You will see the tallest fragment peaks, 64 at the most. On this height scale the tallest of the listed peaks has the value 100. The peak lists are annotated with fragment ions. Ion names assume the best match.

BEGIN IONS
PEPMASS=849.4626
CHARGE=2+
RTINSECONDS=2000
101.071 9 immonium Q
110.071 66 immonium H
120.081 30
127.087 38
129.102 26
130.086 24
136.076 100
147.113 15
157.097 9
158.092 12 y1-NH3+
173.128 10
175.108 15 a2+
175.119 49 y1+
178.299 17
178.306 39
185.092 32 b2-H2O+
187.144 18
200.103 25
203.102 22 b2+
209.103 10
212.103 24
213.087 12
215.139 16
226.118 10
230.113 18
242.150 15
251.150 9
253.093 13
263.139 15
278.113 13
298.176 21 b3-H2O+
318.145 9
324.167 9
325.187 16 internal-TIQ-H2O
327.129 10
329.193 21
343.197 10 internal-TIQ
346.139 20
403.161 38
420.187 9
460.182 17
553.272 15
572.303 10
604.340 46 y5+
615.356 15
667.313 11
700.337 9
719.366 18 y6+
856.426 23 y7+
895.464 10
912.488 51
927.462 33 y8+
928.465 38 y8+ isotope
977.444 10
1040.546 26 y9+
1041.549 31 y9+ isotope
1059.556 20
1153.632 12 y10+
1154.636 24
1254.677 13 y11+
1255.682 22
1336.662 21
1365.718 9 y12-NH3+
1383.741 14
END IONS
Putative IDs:
1. TTIQTLLAHDQSTLR 0.99
Modified residues: none | Molecular formula: C72H124N22O25 | Precursor error: -0.1 ppm | Share of listed intensity explained: 36% | Bond coverage: 9 of 14 | Species: Scylla paramamosain | Neutral mass: 1696.911 Da

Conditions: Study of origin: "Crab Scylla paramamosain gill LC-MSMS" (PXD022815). Sample source (organism): Scylla paramamosain. Proteolytic enzyme: trypsin. Instrument: Orbitrap Fusion Lumos, HCD.